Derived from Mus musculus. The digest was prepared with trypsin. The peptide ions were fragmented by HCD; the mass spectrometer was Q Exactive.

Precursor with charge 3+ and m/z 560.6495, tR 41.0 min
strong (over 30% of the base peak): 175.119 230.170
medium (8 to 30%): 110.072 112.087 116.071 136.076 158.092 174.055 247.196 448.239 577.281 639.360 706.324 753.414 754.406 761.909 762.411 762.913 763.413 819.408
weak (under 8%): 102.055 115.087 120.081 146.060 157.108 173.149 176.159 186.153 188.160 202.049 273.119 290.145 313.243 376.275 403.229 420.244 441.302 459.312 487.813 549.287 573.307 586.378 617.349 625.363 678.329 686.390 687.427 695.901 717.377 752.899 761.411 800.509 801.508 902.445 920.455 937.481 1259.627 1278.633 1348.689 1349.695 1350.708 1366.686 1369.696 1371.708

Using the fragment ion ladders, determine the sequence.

Taking the precursor at m/z 560.6495 with its charge of 3+, we get a neutral mass of 1678.927 Da.

Series: y; read from: C-terminus; start: water plus a proton (19.018):
y1 175.119: +156.101 = R
y2 290.145: +115.026 = D
y3 403.229: +113.084 = L/I
Last y ion to whole peptide (MH+): 1276.70 = residues left unassigned

With a proton (1.007) as the starting point, the b ladder from the N-terminus reads:
b 448.239: +447.232 = maybe A + M(+15.99), or M + S, after taking off the terminal +229.16; order not shown
b 577.281: +129.042 = E
b 706.324: +129.043 = E
b 819.408: +113.084 = L/I
b 920.455: +101.047 = T

The complement of y 403.229 lies 357.26 from b 920.455: K(+229.16)

Together the steps give [gap 447.232]EELTK(+229.16)LDR, with each open stretch written as its mass. L stands for leucine or isoleucine, which have the same mass.

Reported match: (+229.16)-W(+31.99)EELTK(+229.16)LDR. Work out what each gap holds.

447.232 = (+229.16)-W(+31.99) (calculated 447.232)
The peptide's calculated mass is 1678.930 Da.

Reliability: fairly confident
Annotated peaks: 175.12 is y1, 290.15 is y2, 403.23 is y3, 487.81 is y6^2, 448.24 is b1, 577.28 is b2, 706.32 is b3, 819.41 is b4, 920.46 is b5, 639.36 is b6^2, 695.90 is b7^2, 753.41 is b8^2, 157.11 is y1-H2O, 158.09 is y1-NH3, 273.12 is y2-NH3, 902.45 is b5-H2O, 420.24 is a1, 549.29 is a2, 678.33 is a3, 441.30 is internal TK(+229.16)-H2O, 459.31 is internal TK(+229.16), 586.38 is internal K(+229.16)LD, 687.43 is internal TK(+229.16)LD, 102.06 is Imm-E, 112.09 is Imm-R-NH3, 230.17 is cleaved tag